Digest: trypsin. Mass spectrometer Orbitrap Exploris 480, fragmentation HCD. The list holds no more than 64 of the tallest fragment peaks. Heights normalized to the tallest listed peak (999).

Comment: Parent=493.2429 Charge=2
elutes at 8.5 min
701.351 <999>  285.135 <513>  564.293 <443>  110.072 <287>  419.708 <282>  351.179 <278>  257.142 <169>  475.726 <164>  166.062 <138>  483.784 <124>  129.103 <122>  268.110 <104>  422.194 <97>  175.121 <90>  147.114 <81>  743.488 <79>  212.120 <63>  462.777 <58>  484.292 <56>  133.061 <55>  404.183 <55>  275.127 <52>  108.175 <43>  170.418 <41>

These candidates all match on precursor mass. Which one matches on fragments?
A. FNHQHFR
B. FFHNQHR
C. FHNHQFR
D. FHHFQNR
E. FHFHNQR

D, peptide FHHFQNR.

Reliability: 98%
Peak assignments:
mz,ion
175.12,y1
564.29,y4
701.35,y5
351.18,y5++
419.71,y6++
285.14,b2
422.19,b3
404.18,b3-H2O
257.14,a2
275.13,int. HH
110.07,H immonium